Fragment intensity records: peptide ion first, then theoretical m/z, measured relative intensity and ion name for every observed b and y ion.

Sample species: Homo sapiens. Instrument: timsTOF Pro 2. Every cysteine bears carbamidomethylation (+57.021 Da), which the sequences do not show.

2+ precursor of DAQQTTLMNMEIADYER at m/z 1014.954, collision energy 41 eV
    [1586.719, 0.64] <y13>
    [1485.671, 0.47] <y12>
    [1384.624, 0.21] <y11>
    [1376.618, 0.11] <b12>
    [1271.539, 0.46] <y10>
    [1140.499, 0.54] <y9>
    [1026.456, 0.59] <y8>
    [895.416, 0.41] <y7>
    [889.408, 0.47] <b8>
    [766.373, 0.56] <y6>
    [758.368, 0.68] <b7>
    [653.289, 0.73] <y5>
    [645.284, 0.62] <b6>
    [582.252, 0.84] <y4>
    [544.236, 0.76] <b5>
    [467.225, 0.18] <y3>
    [443.188, 0.73] <b4>
    [315.130, 1.00] <b3>

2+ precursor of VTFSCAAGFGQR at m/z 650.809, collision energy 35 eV
    [1201.542, 0.64] <y11>
    [1100.494, 0.75] <y10>
    [953.426, 0.70] <y9>
    [866.394, 0.99] <y8>
    [706.363, 1.00] <y7>
    [666.292, 0.75] <b6>
    [635.326, 0.85] <y6>
    [595.254, 0.33] <b5>
    [564.289, 0.78] <y5>

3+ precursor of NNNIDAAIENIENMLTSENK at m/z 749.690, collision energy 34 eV
    [1182.575, 0.33] <b11>
    [1065.488, 0.61] <y9>
    [936.445, 0.87] <y8>
    [826.405, 1.00] <b8>
    [822.403, 0.20] <y7>
    [713.321, 0.41] <b7>
    [691.362, 0.29] <y6>
    [578.278, 0.55] <y5>
    [477.230, 0.45] <y4>
    [343.136, 0.58] <b3>

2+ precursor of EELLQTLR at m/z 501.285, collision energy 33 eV
    [872.520, 0.95] <y7>
    [743.477, 0.51] <y6>
    [630.393, 0.87] <y5>
    [613.319, 0.65] <b5>
    [517.309, 0.89] <y4>
    [389.251, 0.61] <y3>
    [259.092, 1.00] <b2>

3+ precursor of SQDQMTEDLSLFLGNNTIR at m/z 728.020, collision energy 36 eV
    [1395.610, 0.11] <b12>
    [1248.541, 0.02] <b11>
    [1135.457, 0.16] <b10>
    [1134.627, 0.20] <y10>
    [1048.425, 0.12] <b9>
    [1047.595, 0.10] <y9>
    [935.341, 0.06] <b8>
    [934.510, 0.17] <y8>
    [820.314, 0.02] <b7>
    [787.442, 0.23] <y7>
    [691.272, 0.16] <b6>
    [674.358, 1.00] <y6>
    [617.337, 0.06] <y5>
    [590.224, 0.17] <b5>
    [503.294, 0.08] <y4>
    [467.759, 0.12] <y8++>
    [459.183, 0.16] <b4>
    [331.125, 0.14] <b3>
    [288.203, 0.26] <y2>